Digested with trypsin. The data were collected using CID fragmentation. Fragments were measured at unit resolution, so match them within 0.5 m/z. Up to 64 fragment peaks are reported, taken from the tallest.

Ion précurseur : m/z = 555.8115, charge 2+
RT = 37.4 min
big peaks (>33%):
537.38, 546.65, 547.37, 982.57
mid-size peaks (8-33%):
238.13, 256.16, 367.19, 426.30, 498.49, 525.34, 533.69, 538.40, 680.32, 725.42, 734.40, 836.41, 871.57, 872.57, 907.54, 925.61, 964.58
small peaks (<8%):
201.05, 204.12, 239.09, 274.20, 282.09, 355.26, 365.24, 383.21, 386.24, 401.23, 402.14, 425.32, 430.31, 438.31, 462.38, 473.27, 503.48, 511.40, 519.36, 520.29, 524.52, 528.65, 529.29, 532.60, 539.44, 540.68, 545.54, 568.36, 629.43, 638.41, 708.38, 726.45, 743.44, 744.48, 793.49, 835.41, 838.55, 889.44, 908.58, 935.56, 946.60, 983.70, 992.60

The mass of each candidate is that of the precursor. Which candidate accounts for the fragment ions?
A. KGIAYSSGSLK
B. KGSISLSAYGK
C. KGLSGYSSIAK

B. Matched b and y ion counts: 5 for A, 14 for B and 5 for C.

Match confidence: 99%
Assignments: 204.12: y2 +GK; 367.19: y3 +Y; 438.31: y4 +A; 525.34: y5 +S; 638.41: y6 +L; 725.42: y7 +S; 838.55: y8 +I; 925.61: y9 +S; 982.57: y10 +G; 386.24: b4; 473.27: b5 +S; 744.48: b8 +LSA; 907.54: b9 +Y; 964.58: b10 +G; 708.38: y7-17; 256.16: b3-17; 568.36: b6-18; 889.44: b9-18; 946.60: b10-18; 546.65: precursor-18^2+; 983.70: y10 isotope